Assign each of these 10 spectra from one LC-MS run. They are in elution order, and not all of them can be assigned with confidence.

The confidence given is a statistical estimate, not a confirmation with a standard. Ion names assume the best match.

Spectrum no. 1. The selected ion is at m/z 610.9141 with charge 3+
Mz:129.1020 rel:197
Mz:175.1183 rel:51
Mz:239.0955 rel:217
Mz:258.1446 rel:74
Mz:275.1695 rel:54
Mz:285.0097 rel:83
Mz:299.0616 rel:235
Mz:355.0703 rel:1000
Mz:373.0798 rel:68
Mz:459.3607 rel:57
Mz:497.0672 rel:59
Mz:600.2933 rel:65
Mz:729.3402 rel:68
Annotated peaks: y2 +QK at 275.17, b5 at 600.29, b6 +E at 729.34, y1-H2O at 129.10, y2-NH3 at 258.14
Suggested sequence: KVEENEVS[+79.9663]DDESDQK
Confidence: very low
Next best: KVEENEVSDDES[+79.9663]DQK (very low)
The site of the modification is ambiguous.

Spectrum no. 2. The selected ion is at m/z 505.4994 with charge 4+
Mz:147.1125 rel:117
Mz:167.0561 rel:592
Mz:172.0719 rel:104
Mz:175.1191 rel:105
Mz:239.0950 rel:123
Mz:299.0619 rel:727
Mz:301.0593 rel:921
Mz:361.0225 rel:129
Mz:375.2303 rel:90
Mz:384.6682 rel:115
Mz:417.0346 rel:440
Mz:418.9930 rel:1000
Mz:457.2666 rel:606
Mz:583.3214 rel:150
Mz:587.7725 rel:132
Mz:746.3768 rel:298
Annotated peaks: y1 +K at 147.11, y3 +LD at 375.23, y5 +AH at 583.32, y6 +Y at 746.38, b11^2 at 587.77
Suggested sequence: TNKKDEETGGNVYAHLDK
Confidence: high
Next best: none

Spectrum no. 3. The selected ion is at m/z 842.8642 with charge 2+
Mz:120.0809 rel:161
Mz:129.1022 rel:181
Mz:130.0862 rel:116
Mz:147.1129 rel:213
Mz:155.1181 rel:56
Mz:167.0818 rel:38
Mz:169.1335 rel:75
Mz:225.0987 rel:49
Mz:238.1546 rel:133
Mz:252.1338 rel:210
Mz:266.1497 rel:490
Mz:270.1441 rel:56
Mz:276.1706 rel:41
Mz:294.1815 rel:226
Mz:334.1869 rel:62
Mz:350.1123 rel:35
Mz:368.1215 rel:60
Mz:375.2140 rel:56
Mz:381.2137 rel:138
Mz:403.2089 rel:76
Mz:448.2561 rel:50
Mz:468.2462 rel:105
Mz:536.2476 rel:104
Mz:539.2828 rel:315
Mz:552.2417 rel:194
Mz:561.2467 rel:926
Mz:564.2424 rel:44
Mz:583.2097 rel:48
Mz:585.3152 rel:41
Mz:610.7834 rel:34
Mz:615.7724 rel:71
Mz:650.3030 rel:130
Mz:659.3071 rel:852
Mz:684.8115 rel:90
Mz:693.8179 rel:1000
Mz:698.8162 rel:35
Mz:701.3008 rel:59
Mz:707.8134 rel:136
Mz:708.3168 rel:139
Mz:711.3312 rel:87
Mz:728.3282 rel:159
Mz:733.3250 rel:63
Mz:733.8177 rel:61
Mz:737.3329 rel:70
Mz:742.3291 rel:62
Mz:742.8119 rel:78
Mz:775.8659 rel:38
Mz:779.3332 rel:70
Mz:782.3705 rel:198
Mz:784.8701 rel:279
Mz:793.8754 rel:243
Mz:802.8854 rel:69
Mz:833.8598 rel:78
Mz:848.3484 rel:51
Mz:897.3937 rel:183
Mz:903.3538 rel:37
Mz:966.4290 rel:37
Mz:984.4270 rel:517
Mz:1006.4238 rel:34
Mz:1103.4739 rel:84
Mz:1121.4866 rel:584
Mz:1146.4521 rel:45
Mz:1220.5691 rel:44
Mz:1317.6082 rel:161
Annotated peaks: y1 +K at 147.11, y2 +F at 294.18, y3 +S at 381.21, y4 +S at 468.25, y5 +A at 539.28, y7 +GD at 711.33, y8 +A at 782.37, y9 +D at 897.39, y10 +S at 984.43, y11 +H at 1121.49, y11^2 at 561.25, y12^2 +V at 610.78, y13 +P at 1317.61, y13^2 at 659.31, y14^2 +S[+79.9663] at 742.81, b3 +ISS[+79.9663] at 368.12, b5 +PV at 564.24, b6 +H at 701.30, b8 +SD at 903.35, b11 +AGD at 1146.45, y1-H2O at 129.10, y1-NH3 at 130.09, y2-H2O at 276.17, y11-H2O at 1103.47, y11-H2O^2 at 552.24, y13-H2O^2 at 650.30, y14-H3PO4^2 at 693.82, y15-H3PO4^2 at 737.33, b3-H3PO4 at 270.14, b3-H2O at 350.11, a5 at 536.25, precursor-H3PO4^2 at 793.88, precursor-H2O^2 at 833.86, HS internal at 225.10, PVH internal at 334.19, Imm-F at 120.08
Suggested sequence: ISS[+79.9663]PVHSDAGDASSFK
Confidence: very high
Next best: none

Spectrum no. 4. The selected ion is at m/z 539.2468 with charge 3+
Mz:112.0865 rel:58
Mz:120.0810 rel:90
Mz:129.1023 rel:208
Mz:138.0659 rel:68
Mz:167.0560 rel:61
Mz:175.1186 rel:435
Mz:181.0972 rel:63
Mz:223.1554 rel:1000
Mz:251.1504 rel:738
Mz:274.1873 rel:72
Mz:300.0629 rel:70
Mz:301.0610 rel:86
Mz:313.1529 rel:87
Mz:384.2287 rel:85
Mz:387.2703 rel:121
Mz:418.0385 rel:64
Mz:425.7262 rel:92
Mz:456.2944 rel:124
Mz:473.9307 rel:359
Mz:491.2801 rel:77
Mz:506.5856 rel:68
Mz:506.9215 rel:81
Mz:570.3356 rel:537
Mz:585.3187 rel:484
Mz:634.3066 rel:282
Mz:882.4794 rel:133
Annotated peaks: y1 +R at 175.12, y2 +V at 274.19, y3 +L at 387.27, b2 +HI at 251.15, y4-H3PO4 at 456.29, y5-H3PO4 at 570.34, y11-H3PO4^2 at 634.31, b8-H3PO4^2 at 425.73, a2 at 223.16, precursor-H3PO4^3 at 506.59, Imm-R-NH3 at 112.09, precursor-H3PO4^3 13C at 506.92
Suggested sequence: HITSVDS[+79.9663]KNS[+79.9663]LVR
Confidence: low
Next best: HITS[+79.9663]VDSKNS[+79.9663]LVR (very low); HIT[+79.9663]SVDSKNS[+79.9663]LVR (very low)
The site of the modification is ambiguous.

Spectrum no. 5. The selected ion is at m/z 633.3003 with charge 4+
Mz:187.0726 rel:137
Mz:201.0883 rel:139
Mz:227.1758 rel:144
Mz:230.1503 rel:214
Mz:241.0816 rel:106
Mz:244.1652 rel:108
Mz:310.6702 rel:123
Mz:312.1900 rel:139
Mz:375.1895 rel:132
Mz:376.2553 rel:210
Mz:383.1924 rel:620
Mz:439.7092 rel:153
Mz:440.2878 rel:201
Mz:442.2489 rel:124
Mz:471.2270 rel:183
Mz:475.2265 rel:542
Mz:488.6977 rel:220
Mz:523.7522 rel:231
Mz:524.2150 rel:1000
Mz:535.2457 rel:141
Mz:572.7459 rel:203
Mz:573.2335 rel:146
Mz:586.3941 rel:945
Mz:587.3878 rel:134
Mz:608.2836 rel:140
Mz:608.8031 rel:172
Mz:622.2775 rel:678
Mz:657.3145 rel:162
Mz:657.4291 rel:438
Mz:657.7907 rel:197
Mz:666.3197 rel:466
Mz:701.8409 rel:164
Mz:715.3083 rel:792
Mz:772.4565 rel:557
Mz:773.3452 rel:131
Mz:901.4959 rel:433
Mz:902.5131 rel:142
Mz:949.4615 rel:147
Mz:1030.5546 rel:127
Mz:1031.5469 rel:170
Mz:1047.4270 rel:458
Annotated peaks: y3 +TKK at 376.26, y5 +PL at 586.39, y6 +A at 657.43, y7 +D at 772.46, y8 +E at 901.50, y9 +E at 1030.55, y11^2 +DA at 608.80, b8^2 at 488.70, b9 +A at 1047.43, b9^2 at 524.22, b10^2 +P at 572.75, b11^2 +V at 622.28, b12^2 +A at 657.79, b13^2 +D at 715.31, y8-H2O^2 at 442.25, b6-H3PO4^2 at 310.67, b7-H3PO4^2 at 375.19, b8-H3PO4^2 at 439.71, b9-H3PO4 at 949.46, b9-H3PO4^2 at 475.23, b10-H3PO4^2 at 523.75, b13-H3PO4^2 at 666.32, b14-H3PO4^2 at 701.84, AD internal at 187.07, EA internal at 201.09, TK internal at 230.15, PLT internal at 312.19, PVAD internal at 383.19, PLTK internal at 440.29
Suggested sequence: RVSS[+79.9663]AHEEAPVADAEEDAPLTKK
Confidence: low
Next best: RVS[+79.9663]SAHEEAPVADAEEDAPLTKK (low)
The site of the modification is ambiguous.

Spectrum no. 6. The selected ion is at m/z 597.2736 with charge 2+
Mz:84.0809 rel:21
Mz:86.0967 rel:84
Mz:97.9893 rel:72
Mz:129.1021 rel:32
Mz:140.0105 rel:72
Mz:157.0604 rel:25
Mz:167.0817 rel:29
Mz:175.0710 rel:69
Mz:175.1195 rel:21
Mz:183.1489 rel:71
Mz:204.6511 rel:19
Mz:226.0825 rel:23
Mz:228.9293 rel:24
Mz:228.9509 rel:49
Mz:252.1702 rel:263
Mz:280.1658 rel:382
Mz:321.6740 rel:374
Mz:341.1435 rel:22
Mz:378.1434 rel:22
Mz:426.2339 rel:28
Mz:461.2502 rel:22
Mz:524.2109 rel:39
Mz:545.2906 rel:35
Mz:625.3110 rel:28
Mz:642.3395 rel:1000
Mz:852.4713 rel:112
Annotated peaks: y1 +R at 175.12, y4 +PLC[+57.0215] at 545.29, y5 +P at 642.34, y5^2 at 321.67, y7 +PI at 852.47, b2 +SS at 175.07, y5-NH3 at 625.31, y8-H3PO4^2 at 461.25, b2-H2O at 157.06, b4-H3PO4 at 341.14, S[+79.9663]PI internal at 378.14, Imm-L/I at 86.10
Suggested sequence: SSS[+79.9663]PIPPLC[+57.0215]R
Confidence: very high
Next best: none

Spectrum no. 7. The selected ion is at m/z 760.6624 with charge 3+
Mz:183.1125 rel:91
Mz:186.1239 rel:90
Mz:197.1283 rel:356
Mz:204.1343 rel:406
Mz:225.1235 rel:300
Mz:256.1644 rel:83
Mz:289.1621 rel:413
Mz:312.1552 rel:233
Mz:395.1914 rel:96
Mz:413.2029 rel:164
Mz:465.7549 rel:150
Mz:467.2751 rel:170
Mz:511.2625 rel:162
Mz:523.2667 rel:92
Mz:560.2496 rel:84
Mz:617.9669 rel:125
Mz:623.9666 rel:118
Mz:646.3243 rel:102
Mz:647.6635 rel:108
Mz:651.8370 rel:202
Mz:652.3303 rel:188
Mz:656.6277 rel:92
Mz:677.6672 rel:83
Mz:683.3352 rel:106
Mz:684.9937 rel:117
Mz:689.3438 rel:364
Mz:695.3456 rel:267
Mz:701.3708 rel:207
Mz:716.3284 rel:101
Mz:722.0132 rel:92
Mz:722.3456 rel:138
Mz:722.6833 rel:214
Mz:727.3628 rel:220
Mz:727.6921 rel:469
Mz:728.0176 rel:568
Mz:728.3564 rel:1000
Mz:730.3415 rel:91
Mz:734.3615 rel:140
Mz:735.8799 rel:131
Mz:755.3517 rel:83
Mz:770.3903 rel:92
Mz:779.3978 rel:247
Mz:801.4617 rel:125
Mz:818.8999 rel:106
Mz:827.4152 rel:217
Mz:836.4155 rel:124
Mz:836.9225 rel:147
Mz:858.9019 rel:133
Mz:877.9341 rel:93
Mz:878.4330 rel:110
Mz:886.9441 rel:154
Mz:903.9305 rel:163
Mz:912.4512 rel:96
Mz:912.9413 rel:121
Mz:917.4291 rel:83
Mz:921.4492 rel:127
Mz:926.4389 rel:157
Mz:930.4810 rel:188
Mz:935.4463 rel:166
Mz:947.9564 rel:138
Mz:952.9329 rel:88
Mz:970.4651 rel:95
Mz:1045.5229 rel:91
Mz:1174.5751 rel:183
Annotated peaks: y2 +GK at 204.13, y7 at 801.46, y8^2 +E at 465.75, y9 +D at 1045.52, y9^2 at 523.27, y10 +E at 1174.58, y11^2 +K at 651.84, y12^2 +V at 701.37, y2-H2O at 186.12, y13-H3PO4^2 at 735.88, y14-H3PO4^2 at 779.40, y15-H3PO4^2 at 836.42, y16-H3PO4^2 at 886.94, b2-H3PO4 at 225.12, b3-H3PO4 at 312.16, b4-H3PO4 at 413.20, y15-H3PO4^2 13C at 836.92
Suggested sequence: [+42.0106]-S[+79.9663]LSTNSS[+79.9663]VKEDEAQRIEGK
Confidence: low
Next best: [+42.0106]-SLS[+79.9663]TNSS[+79.9663]VKEDEAQRIEGK (low)
The site of the modification is ambiguous.

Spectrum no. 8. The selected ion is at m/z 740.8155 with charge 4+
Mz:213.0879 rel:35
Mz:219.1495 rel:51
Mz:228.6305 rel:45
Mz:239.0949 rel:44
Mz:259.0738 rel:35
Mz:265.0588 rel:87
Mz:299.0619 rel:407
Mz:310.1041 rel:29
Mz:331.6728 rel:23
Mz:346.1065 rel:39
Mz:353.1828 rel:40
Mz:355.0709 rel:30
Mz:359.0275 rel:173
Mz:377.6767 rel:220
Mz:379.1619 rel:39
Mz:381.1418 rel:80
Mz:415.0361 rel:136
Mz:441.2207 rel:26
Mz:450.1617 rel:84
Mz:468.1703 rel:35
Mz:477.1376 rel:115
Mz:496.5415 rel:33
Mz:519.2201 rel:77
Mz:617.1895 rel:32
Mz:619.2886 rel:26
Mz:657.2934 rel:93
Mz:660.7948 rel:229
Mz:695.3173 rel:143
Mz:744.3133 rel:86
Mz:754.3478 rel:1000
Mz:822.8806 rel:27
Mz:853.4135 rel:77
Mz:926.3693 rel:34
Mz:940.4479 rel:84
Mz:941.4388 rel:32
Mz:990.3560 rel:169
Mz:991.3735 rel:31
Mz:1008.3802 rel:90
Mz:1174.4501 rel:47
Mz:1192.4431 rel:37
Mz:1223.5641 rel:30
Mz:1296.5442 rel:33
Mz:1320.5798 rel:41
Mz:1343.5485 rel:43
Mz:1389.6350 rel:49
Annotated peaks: y3 +HER at 441.22, y5 +SE at 657.29, y6 +P at 754.35, y6^2 at 377.68, y7 +V at 853.41, y8 +S at 940.45, y11 +PDA at 1223.56, y13^2 +PS[+79.9663] at 744.31, y13^3 at 496.54, y17^3 at 619.29, b8 at 1008.38, b10 +PS at 1192.44, y13-H3PO4 at 1389.64, y13-H3PO4^2 at 695.32, b2-CH4SO at 213.09, b2-H2O at 259.07, b3-H2O at 346.11, b8-H2O at 990.36, b10-H2O at 1174.45, b12-CH4SO at 1296.54, PS[+79.9663] internal at 265.06, PSPA internal at 353.18, SYQ internal at 379.16, PS[+79.9663]PD internal at 477.14
Suggested sequence: EM[+15.9949]SYQHSEPSPALPS[+79.9663]PDASVPSEHER
Confidence: high
Next best: none

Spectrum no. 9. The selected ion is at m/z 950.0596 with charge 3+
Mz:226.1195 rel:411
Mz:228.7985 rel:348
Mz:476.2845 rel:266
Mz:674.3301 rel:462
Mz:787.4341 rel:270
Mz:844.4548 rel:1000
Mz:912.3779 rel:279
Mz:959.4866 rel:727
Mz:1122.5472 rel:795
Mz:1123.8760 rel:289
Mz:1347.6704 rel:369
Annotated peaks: y4 at 476.28, y7 +PVD at 787.43, y8 +G at 844.45, y9 +D at 959.49, y10 +Y at 1122.55, y12 +PQ at 1347.67, y12^2 at 674.33, PQ internal at 226.12
Suggested sequence: S[+79.9663]PTSPDSEFPEC[+57.0215]SPQYDGPVDLTSR
Confidence: low
Next best: SPTS[+79.9663]PDSEFPEC[+57.0215]SPQYDGPVDLTSR (very low); SPTSPDSEFPEC[+57.0215]S[+79.9663]PQYDGPVDLTSR (very low); SPTSPDS[+79.9663]EFPEC[+57.0215]SPQYDGPVDLTSR (very low)
The site of the modification is ambiguous.

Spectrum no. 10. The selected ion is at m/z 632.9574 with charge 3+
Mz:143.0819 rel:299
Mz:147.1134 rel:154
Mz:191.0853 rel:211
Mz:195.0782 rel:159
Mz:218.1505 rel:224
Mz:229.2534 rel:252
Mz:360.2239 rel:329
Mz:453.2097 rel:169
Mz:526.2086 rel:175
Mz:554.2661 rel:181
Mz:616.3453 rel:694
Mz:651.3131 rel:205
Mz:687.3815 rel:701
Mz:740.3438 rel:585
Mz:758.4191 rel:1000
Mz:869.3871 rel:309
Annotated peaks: y1 +K at 147.11, y2 +A at 218.15, y4 +AA at 360.22, y7 +NAA at 616.35, y8 +A at 687.38, y9 +A at 758.42, b7-H3PO4 at 740.34, b8-H3PO4 at 869.39, a2 at 191.09, AA internal at 143.08
Suggested sequence: SMT[+79.9663]PPPFETAAANAAAAAK
Confidence: low
Next best: S[+79.9663]MTPPPFETAAANAAAAAK (very low)
The site of the modification is ambiguous.

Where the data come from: The sample was sourced from Caenorhabditis elegans. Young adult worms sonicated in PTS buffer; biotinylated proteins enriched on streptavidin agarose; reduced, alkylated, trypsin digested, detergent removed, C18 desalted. Sample conditions: material: whole animals, neuronal proteins labelled by TurboID; genotype: pan-neuronal pkc-1(A160E) gain of function; pan-neuronal TurboID; time: young adult; extract: streptavidin-enriched proteins, phosphopeptides. Digestion enzyme: trypsin. Instrument: Q Exactive HF, HCD.